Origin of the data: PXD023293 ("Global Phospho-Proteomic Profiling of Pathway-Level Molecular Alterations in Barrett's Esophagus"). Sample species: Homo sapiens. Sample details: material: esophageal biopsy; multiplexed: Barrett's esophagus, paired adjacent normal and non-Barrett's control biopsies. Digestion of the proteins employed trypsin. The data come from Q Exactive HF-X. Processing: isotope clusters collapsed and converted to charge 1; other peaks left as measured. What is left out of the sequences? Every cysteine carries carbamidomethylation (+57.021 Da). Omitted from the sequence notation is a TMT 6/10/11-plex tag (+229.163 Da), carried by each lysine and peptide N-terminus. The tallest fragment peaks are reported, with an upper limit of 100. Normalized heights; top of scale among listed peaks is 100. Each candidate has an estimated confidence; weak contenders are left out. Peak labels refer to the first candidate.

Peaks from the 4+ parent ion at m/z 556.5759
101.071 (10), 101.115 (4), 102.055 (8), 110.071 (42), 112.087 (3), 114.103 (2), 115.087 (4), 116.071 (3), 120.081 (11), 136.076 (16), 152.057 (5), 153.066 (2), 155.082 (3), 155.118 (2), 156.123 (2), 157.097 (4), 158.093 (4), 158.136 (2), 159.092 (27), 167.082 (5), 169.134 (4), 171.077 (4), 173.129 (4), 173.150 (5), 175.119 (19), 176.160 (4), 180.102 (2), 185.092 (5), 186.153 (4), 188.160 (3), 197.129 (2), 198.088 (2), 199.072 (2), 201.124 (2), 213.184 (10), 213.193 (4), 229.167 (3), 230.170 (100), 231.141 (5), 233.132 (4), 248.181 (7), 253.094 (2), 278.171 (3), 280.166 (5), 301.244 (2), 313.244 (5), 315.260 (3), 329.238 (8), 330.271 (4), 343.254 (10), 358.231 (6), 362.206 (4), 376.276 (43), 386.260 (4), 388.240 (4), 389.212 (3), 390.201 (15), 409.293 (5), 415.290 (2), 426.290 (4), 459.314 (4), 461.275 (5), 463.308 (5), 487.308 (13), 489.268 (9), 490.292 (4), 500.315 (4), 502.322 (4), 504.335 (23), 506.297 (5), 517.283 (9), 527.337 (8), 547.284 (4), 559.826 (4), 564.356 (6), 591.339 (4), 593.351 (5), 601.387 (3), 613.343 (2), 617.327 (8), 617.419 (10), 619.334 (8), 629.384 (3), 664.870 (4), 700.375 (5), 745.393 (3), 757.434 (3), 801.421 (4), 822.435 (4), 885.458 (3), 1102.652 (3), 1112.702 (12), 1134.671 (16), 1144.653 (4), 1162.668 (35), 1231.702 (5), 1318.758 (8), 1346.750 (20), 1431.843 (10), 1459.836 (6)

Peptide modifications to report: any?
Affirmative: oxidation on M10.

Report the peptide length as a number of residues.
13 residues long.

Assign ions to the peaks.
y1 +K 376.276, y2 +Q 504.335, y3 +I 617.419, b1 +C 390.201, b2 +V 489.268, b3 +Q 617.327, b6 +STK 1162.668, b8 +PS 1346.750, b9 +L 1459.836, y2-NH3 487.308, b6-H2O 1144.653, b8-H2O++ 664.870, a1 362.206, a2 461.275, a6 1134.671, a8 1318.758, a9 1431.843, Q immonium 101.071, whole tag 230.170

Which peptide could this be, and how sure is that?
CVQSTKPSLM[Oxidation]IQK (very high)

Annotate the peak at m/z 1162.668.
The m/z 1162.668 peak is b6, meaning the first 6 residues (CVQSTK), charge 1+.

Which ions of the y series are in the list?
y1, y2 and y3.

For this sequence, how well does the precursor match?
The error is +0.4 ppm relative to the theoretical m/z of 556.5757.